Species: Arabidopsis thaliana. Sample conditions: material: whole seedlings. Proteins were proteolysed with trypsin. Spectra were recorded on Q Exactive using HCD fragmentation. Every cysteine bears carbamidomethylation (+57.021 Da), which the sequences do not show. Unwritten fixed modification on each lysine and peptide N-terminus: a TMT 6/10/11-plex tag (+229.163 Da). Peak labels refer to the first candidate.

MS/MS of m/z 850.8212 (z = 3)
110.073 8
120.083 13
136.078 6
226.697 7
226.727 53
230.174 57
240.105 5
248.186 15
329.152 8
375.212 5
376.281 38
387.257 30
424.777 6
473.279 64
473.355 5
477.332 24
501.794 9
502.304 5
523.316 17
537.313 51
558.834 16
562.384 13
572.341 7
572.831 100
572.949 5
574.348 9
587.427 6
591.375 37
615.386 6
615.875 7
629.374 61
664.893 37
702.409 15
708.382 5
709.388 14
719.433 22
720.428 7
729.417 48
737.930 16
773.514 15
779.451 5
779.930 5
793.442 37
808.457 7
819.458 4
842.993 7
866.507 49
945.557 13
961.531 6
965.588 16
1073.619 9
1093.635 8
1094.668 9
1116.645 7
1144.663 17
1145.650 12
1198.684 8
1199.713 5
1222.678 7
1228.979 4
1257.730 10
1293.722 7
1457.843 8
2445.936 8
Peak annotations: 376.28 = y1 +K, 477.33 = y2 +T, 591.38 = y3 +N, 719.43 = y4 +Q, 866.51 = y5 +F, 965.59 = y6 +V, 1093.64 = y7 +Q, 1222.68 = y8 +E, 1293.72 = y9 +A, 773.51 = b3 +KAD, 387.26 = b3^2, 945.56 = b5 +GN[+0.9840], 473.28 = b5^2, 501.79 = b6^2 +G, 1073.62 = b7 +A, 537.31 = b7^2, 1144.66 = b8 +A, 572.83 = b8^2, 1257.73 = b9 +I, 629.37 = b9^2, 664.89 = b10^2 +A, 1457.84 = b11 +E, 729.42 = b11^2, 793.44 = b12^2 +Q, 842.99 = b13^2 +V, 574.35 = y3-17, 702.41 = y4-17, 1116.65 = a8, 329.15 = internal AEQ, 375.21 = internal QVF, 120.08 = imm F, 230.17 = tag ion, 502.30 = b6^2 iso1, 720.43 = y4 iso1, 1145.65 = b8 iso1
Candidates, best first: {"KADGN[+0.9840]GAAIAEQVFQNTK": 0.98}
PTMs: deamidation on N5
Mass error: +14.1 ppm